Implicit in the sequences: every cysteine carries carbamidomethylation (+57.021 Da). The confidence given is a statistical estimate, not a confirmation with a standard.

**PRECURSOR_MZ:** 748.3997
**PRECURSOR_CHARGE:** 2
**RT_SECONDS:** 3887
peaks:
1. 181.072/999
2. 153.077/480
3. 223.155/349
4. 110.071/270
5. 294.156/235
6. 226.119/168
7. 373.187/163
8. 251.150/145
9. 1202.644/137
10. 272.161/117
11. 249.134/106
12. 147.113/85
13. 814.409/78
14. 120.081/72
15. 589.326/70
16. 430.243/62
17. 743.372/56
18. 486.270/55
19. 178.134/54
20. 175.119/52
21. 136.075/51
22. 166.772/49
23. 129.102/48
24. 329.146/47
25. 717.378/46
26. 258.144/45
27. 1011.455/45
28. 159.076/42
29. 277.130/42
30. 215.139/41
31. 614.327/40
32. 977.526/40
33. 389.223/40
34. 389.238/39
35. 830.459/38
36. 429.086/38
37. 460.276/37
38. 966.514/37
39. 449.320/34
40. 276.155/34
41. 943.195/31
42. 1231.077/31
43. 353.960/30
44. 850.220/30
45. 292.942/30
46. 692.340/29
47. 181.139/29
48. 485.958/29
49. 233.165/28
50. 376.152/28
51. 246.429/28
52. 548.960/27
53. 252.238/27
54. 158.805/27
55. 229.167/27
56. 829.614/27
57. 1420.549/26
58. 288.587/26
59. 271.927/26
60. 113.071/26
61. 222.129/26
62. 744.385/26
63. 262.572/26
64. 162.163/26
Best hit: (carb)-HIPQFLQEALEK - 0.99
Modified residues: carbamylation on the N-terminus; Matched intensity: 61%; From protein: General transcription factor 3C polypeptide 4 (GTF3C4, Q9UKN8); Residues: 552-563; Residues the ladder does not order: P3-Q4
Matched peaks:
mz,ion
110.071,imm. H
120.081,imm. F
129.102,y1-H2O
147.113,y1
153.077,a1
181.072,b1
226.119,int PQ
258.144,y2-H2O
276.155,y2
294.156,b2
329.146,int QEA
373.187,int PQF
389.238,y3
460.276,y4
486.270,int IPQF
589.326,y5
614.327,int PQFLQ
717.378,y6
743.372,int PQFLQE
830.459,y7
977.526,y8
1202.644,y10

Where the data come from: Biological source: Homo sapiens. Recorded for this sample: clinical group: histologically normal; time: adult; material: CD4+ T cells; extract: basic reversed-phase peptide fractionation; method: basic reversed-phase fractionation, LTQ Orbitrap Velos; fraction: 18. Peptides were produced with trypsin as the protease. Acquired with HCD fragmentation.